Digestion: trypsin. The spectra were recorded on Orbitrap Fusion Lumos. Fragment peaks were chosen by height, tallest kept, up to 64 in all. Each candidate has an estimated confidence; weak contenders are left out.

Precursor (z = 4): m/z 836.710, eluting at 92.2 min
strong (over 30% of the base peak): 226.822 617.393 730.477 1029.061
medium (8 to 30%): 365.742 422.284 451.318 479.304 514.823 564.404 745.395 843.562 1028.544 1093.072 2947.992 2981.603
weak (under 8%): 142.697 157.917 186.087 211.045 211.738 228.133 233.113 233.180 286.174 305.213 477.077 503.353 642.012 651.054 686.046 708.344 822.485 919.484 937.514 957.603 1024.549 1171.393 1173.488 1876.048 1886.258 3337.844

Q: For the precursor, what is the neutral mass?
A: Applying (m/z − 1.00728) × 4 yields 3342.811 Da.

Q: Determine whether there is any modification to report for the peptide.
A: Yes. Modification list: a TMTpro tag on the N-terminus, a TMTpro tag on K14 and a TMTpro tag on K21.

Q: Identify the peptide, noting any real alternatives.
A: {"(+304.21)-VVNIINAMEPEMEK(+304.21)LSDEELK(+304.21)": "99%"}

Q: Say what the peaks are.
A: 451.318 [y1], 564.404 [y2], 822.485 [y4], 937.514 [y5], 1024.549 [y6], 686.046 [y12³⁺], 1093.072 [y13²⁺], 503.353 [b2], 617.393 [b3], 730.477 [b4], 843.562 [b5], 957.603 [b6], 919.484 [int. PEMEK(+304.21)], 305.213 [tag ion]